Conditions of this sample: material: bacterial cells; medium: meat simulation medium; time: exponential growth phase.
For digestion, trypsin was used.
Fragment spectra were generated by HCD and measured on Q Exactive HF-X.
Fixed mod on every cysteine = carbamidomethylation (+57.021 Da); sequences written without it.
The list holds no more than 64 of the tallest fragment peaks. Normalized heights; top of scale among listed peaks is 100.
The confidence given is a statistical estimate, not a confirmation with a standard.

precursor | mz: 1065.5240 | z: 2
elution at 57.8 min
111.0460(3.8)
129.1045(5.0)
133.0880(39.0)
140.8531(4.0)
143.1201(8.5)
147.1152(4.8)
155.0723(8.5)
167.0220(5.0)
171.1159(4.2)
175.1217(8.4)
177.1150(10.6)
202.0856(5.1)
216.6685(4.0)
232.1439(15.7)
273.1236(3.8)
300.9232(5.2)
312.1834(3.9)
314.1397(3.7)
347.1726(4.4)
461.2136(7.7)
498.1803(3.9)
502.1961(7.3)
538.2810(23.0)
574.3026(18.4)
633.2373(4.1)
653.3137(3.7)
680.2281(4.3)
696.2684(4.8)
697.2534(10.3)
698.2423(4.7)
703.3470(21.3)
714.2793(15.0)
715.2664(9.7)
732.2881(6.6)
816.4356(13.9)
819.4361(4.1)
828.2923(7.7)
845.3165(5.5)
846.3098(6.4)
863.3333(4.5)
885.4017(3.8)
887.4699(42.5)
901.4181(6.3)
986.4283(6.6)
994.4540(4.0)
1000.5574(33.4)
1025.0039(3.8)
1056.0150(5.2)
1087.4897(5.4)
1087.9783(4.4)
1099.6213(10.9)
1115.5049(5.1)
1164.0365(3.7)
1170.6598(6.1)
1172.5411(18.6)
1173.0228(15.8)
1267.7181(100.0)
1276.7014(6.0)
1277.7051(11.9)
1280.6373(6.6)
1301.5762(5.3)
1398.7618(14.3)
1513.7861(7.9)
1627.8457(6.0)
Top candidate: ETTGNNDMPAVIALELNDGR - confident, 99%
Modified residues: none; Molecular formula: C87H144N26O34S; Precursor error: +12.9 ppm; Intensity explained: 57%; Backbone bonds with an ion: 15 of 19; Organism: Brochothrix thermosphacta; Observed mass: 2129.033 Da
What each peak is: 143.1201 -> internal AV-CO, 171.1159 -> internal AV, 175.1217 -> y1, 232.1439 -> y2, 273.1236 -> internal TGN, 314.1397 -> b3-H2O, 347.1726 -> y3, 461.2136 -> y4, 574.3026 -> y5, 703.3470 -> y6, 714.2793 -> b7-H2O, 715.2664 -> b7-NH3, 732.2881 -> b7, 816.4356 -> y7, 845.3165 -> b8-H2O, 846.3098 -> b8-NH3, 863.3333 -> b8, 887.4699 -> y8, 1000.5574 -> y9, 1099.6213 -> y10, 1170.6598 -> y11, 1267.7181 -> y12, 1398.7618 -> y13, 1513.7861 -> y14, 1627.8457 -> y15